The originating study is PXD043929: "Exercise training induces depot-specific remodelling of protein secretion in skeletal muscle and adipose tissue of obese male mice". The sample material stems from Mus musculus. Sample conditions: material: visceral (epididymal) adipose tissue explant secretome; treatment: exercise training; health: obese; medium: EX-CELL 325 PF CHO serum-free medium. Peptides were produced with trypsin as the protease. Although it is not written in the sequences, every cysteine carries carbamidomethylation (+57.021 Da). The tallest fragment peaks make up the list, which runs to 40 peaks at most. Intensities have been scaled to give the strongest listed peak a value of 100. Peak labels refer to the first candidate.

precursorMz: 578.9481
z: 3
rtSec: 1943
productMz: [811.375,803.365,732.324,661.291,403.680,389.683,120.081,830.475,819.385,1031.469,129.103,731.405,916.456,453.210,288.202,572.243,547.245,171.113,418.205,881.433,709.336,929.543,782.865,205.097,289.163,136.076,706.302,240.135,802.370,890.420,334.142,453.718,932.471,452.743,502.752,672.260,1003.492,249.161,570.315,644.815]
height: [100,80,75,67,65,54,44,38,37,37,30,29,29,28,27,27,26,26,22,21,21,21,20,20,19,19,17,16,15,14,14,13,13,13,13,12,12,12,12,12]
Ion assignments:
289.163: y2
418.205: y3
547.245: y4
661.291: y5
732.324: y6
803.365: y7
916.456: y8
1031.469: y9
644.815: y11++
709.336: y12++
782.865: y13++
811.375: y14++
171.113: b2
819.385: b7
932.471: b8
1003.492: b9
802.370: b7-NH3
205.097: int GF
334.142: int GFE
120.081: imm(F)
Sequence: IGFEEKDIAANEENR
Probability: 0.99
Modified residues: none
Theoretical neutral mass: 1733.8220 Da
Precursor mass error: +0.2 ppm
Explained intensity: 59%
Bond coverage: 12 of 14
From protein: Adapter Sh3bgrl (Sh3bgrl, Q9JJU8)
Location: 32-46
Organism: Mus musculus
Order taken from the database: E5-K6, N14-R15